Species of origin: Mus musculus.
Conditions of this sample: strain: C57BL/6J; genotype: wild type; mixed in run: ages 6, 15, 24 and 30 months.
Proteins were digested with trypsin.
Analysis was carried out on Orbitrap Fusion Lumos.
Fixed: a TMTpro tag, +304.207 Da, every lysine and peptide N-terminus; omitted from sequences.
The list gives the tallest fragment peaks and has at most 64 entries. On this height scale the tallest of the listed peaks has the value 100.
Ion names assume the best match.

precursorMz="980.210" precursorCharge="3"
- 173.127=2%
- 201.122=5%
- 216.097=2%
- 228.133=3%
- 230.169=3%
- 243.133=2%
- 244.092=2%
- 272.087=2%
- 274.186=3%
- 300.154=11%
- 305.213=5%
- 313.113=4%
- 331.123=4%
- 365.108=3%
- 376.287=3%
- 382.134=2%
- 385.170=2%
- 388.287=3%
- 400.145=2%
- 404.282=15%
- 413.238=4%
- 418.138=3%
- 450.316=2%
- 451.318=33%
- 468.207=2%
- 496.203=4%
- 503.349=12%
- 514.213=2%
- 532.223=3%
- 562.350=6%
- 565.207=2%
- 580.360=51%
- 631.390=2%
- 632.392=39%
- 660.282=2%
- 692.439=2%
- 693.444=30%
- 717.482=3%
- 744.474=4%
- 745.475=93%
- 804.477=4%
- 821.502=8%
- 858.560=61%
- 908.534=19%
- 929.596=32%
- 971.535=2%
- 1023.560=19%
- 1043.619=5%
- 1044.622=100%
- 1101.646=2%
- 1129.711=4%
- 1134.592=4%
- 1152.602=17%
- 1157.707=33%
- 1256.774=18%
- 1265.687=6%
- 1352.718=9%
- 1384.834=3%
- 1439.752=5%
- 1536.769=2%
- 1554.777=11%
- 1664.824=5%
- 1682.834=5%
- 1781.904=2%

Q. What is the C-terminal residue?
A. The residue is lysine (K).

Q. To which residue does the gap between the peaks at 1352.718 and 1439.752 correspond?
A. Measured gap 87.034 versus residue mass 87.032: a match to serine (S).

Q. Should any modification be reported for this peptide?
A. Yes. Reportable: deamidation on N11.

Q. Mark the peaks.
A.
451.318,y1 +K
580.360,y2 +E
693.444,y3 +I
821.502,y4 +Q
908.534,y5 +S
1023.560,y6 +D
1152.602,y7 +E
1265.687,y8 +L
1352.718,y9 +S
1439.752,y10 +S
1554.777,y11 +N(+0.98)
1682.834,y12 +Q
1781.904,y13 +V
404.282,b1 +V
503.349,b2 +V
632.392,b3 +E
745.475,b4 +L
858.560,b5 +L
929.596,b6 +A
1044.622,b7 +D
1157.707,b8 +I
1256.774,b9 +V
1384.834,b10 +Q
562.350,y2-H2O
804.477,y4-NH3
1134.592,y7-H2O
1536.769,y11-H2O
1664.824,y12-H2O
376.287,a1
717.482,a4
1129.711,a8
173.127,internal-SL-CO
201.122,internal-SL
216.097,internal-SQ
228.133,internal-VQ
243.133,internal-EL
244.092,internal-QN(+0.98)
300.154,internal-LAD
313.113,internal-QN(+0.98)S-H2O
331.123,internal-QN(+0.98)S
413.238,internal-LLAD
305.213,whole tag

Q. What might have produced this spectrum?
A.
- VVELLADIVQN(+0.98)SSLEDSQIEK | 0.99

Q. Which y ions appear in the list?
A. y1, y2, y3, y4, y5, y6, y7, y8, y9, y10, y11, y12 and y13.

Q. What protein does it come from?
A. Cytochrome b-c1 complex subunit 1, mitochondrial (Uqcrc1, Q9CZ13), residues 143 to 163.

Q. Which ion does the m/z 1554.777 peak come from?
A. You are looking at y11 at m/z 1554.777, which corresponds to the last 11 residues (NSSLEDSQIEK), charge 1+.

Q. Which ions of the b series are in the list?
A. b1, b2, b3, b4, b5, b6, b7, b8, b9 and b10.